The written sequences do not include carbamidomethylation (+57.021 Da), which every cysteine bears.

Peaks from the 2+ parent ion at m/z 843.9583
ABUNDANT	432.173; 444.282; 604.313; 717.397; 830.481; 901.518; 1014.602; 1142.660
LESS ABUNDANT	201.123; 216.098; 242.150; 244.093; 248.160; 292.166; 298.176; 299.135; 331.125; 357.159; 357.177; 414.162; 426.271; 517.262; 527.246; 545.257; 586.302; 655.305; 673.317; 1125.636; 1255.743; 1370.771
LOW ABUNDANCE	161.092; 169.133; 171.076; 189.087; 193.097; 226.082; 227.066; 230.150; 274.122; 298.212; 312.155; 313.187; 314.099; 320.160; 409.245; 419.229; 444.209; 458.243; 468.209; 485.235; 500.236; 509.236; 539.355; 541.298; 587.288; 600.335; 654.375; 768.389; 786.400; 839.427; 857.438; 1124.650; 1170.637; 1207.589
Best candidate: TSQDIQLAIICPVTK (near certain)
Mods: only the fixed ones
Molecular formula: C73H127N19O24S
Calculated mass: 1685.9022 Da
Mass error: -0.1 ppm
Intensity explained: 89%
Labelled peaks:
| m/z | ion |
|---|---|
| 161.092 | a2 |
| 171.076 | b2-H2O |
| 189.087 | b2 |
| 201.123 | int. VT |
| 216.098 | int. SQ |
| 230.150 | y2-H2O |
| 242.150 | int. IQ |
| 244.093 | int. QD |
| 248.160 | y2 |
| 274.122 | int. IC |
| 298.176 | int. PVT |
| 298.212 | int. LAI |
| 299.135 | b3-H2O |
| 313.187 | int. QLA |
| 331.125 | int. SQD |
| 357.159 | int. CPV |
| 357.177 | int. QDI |
| 414.162 | b4-H2O |
| 426.271 | y4-H2O |
| 432.173 | b4 |
| 444.209 | int. SQDI |
| 444.282 | y4 |
| 458.243 | int. AIIC |
| 485.235 | int. QDIQ |
| 517.262 | a5 |
| 527.246 | b5-H2O |
| 545.257 | b5 |
| 586.302 | y5-H2O |
| 587.288 | y5-NH3 |
| 604.313 | y5 |
| 655.305 | b6-H2O |
| 673.317 | b6 |
| 717.397 | y6 |
| 768.389 | b7-H2O |
| 786.400 | b7 |
| 830.481 | y7 |
| 839.427 | b8-H2O |
| 857.438 | b8 |
| 901.518 | y8 |
| 1014.602 | y9 |
| 1124.650 | y10-H2O |
| 1125.636 | y10-NH3 |
| 1142.660 | y10 |
| 1255.743 | y11 |
| 1370.771 | y12 |

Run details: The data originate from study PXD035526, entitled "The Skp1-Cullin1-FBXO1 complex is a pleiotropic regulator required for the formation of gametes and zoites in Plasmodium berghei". The material is from Plasmodium berghei anka. Sample details: strain: ANKA; extract: anti-HA co-immunoprecipitation.